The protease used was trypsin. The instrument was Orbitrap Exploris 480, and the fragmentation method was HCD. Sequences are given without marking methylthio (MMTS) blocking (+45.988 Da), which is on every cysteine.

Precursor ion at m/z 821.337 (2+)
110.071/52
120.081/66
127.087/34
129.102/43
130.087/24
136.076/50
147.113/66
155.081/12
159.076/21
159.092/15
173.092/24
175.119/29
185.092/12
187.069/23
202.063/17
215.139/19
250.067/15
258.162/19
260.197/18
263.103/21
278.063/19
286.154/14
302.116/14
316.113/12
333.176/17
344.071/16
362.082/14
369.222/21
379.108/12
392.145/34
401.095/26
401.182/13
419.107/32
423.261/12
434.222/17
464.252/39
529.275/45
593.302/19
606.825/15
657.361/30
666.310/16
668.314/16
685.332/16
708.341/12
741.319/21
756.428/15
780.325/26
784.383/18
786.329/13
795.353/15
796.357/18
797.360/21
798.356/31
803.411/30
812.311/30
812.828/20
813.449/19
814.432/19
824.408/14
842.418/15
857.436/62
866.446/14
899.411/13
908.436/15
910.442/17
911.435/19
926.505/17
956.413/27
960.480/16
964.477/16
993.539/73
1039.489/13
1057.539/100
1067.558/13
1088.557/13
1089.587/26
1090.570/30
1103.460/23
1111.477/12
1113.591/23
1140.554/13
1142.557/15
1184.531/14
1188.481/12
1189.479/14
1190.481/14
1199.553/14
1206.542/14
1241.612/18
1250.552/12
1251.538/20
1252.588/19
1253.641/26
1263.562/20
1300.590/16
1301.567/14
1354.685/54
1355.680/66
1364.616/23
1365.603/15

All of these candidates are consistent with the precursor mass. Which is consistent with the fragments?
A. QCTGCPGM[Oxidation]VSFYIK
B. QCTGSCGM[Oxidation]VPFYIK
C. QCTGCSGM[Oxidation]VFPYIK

QCTGCPGM[Oxidation]VSFYIK, candidate A. The matched b and y ions number 13 for A, 8 for B and 10 for C.

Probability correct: 0.99
Fragment annotation: 1057.539 [y_9], 993.539 [y_9-CH4SO], 147.113 [y_1], 120.081 [F immonium], 136.076 [Y immonium], 529.275 [y_9++], 129.102 [y_1-H2O], 419.107 [b_4-NH3], 657.361 [y_5], 130.087 [y_1-NH3], 1364.616 [y_12], 1263.562 [y_11], 812.828 [precursor-NH3++], 278.063 [b_2], 260.197 [y_2], 960.480 [y_8], 756.428 [y_6], 250.067 [a_2], 1199.553 [y_11-CH4SO], 1206.542 [y_10], 302.116 [internal PGM[Oxidation]], 362.082 [b_3-NH3], 423.261 [y_3], 379.108 [b_3]